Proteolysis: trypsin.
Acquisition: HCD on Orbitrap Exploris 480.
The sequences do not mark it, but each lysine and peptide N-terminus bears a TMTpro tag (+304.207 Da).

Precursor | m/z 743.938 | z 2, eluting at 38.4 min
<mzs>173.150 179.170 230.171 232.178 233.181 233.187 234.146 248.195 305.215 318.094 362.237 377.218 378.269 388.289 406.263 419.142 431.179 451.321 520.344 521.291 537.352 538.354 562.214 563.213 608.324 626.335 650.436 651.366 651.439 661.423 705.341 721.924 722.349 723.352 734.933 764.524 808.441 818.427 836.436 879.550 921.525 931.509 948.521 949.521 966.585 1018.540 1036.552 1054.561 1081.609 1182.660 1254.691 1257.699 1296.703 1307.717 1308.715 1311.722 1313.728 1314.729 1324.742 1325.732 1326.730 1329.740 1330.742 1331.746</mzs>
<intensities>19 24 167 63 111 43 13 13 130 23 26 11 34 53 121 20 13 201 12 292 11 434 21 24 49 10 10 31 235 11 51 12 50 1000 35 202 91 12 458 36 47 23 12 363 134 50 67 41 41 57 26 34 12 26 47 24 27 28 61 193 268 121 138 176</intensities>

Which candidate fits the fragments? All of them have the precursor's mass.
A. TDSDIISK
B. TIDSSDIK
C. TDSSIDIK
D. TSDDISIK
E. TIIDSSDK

Candidate A: TDSDIISK. Series b and y, matched ions: 14 for A, 5 for B, 9 for C, 10 for D and 5 for E.

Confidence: 99%
Annotation:
305.22	tag ion
318.09	int(DSD)
378.27	a1
406.26	b1
431.18	int(DSDI)
451.32	y1
520.34	y2-H2O
521.29	b2
538.35	y2
608.32	b3
651.44	y3
705.34	b4-H2O
723.35	b4
734.93	precursor-H2O 2+
764.52	y4
808.44	a5
818.43	b5-H2O
836.44	b5
879.55	y5
921.53	a6
931.51	b6-H2O
949.52	b6
966.59	y6
1018.54	b7-H2O
1036.55	b7
1081.61	y7